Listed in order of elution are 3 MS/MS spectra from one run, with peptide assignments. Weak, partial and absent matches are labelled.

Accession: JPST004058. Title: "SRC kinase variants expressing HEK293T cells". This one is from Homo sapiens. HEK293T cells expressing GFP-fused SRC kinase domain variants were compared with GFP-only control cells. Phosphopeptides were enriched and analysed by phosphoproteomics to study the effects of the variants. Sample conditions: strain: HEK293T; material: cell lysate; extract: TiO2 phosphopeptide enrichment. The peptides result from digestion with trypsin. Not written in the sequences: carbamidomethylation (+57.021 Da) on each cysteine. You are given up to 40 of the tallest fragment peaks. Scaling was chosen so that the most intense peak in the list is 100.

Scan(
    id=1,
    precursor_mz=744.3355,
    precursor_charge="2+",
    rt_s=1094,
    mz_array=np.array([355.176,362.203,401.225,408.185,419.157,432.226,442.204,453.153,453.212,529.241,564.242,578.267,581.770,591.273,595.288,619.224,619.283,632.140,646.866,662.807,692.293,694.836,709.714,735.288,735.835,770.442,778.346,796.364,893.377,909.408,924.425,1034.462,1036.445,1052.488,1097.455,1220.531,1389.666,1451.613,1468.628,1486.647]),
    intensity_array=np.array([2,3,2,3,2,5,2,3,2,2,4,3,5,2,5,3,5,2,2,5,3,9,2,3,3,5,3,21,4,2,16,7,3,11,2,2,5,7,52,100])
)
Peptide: AVFGMGCFWGAER - toss-up
Peak identities: 432.226 (y4)

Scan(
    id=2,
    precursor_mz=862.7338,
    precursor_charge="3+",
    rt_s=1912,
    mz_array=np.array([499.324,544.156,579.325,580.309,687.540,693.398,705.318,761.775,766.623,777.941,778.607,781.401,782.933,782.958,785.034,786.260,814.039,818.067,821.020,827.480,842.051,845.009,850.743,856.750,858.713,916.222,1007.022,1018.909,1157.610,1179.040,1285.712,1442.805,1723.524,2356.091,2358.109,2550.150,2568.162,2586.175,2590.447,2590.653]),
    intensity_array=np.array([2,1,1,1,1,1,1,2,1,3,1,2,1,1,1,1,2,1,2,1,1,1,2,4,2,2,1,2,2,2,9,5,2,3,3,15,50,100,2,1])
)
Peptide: ETTY[Phospho]Y[Phospho]DVLGVKPNATQEELKK - toss-up or ETT[Phospho]YY[Phospho]DVLGVKPNATQEELKK - long shot or ETT[Phospho]Y[Phospho]YDVLGVKPNATQEELKK - long shot or ET[Phospho]TYY[Phospho]DVLGVKPNATQEELKK - long shot
Positional isomers that this scan does not fully resolve.
Peak identities (best match): 499.324 (y4-H2O), 777.941 (y14²⁺), 827.480 (y15²⁺), 1157.610 (y10), 1285.712 (y11), 2356.091 (y19), 2586.175 (prec)

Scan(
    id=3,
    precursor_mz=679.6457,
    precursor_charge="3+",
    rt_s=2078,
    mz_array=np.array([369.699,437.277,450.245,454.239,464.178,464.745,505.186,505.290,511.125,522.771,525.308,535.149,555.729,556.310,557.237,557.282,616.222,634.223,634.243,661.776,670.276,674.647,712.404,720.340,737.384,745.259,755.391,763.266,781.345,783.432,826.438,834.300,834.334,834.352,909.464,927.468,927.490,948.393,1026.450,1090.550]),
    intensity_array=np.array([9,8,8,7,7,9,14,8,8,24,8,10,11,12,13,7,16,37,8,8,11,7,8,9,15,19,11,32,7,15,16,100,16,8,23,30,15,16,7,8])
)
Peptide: PVLTQESATYIAEEY[Phospho]SR - very likely
Peak identities: 505.186 (y3), 555.729 (y8²⁺), 616.222 (y4-H2O), 634.223 (y4), 737.384 (b7-H2O), 745.259 (y5-H2O), 755.391 (b7), 763.266 (y5), 826.438 (b8), 834.300 (y6), 909.464 (b9-H2O), 927.468 (b9), 1090.550 (b10)